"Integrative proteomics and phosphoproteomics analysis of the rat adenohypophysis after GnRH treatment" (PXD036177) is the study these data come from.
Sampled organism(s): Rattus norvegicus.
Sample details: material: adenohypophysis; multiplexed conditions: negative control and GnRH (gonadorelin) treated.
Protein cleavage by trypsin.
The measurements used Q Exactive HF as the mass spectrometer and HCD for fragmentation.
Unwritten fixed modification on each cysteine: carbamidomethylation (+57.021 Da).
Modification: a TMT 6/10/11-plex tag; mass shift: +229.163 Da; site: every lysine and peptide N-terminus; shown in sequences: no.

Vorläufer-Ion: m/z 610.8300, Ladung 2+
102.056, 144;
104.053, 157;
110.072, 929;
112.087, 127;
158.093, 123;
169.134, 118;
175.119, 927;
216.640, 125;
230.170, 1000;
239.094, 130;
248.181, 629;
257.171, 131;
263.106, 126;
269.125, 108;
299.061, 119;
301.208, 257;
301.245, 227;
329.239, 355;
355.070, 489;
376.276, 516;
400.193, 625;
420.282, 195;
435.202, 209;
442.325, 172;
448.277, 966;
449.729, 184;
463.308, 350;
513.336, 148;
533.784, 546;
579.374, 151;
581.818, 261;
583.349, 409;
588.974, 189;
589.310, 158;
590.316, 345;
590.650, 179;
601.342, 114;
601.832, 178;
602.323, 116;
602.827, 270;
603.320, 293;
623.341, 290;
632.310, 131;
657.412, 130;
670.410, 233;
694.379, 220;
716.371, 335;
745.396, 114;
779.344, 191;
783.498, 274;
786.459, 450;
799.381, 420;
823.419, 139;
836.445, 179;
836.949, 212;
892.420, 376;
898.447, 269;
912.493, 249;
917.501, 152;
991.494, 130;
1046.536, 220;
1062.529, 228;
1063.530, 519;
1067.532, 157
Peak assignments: 102.06 imm. E, 104.05 imm. M, 112.09 imm. R-NH3, 158.09 y1-NH3, 175.12 y1, 230.17 tag ion, 301.25 a1, 329.24 b1, 435.20 y3, 442.33 b2, 601.83 precursor-H2O^2, 602.32 precursor-NH3^2, 657.41 b4, 779.34 y6, 786.46 b5, 892.42 y7, 917.50 b6, 1046.54 b7
Sequences that fit:
1. VISQEMER | 98%
Mods: only the fixed ones
Share of listed intensity explained: 29%
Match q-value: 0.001
From protein: Receptor-type tyrosine-protein phosphatase-like N (Ptprn, Q63259)
Residues: 111-118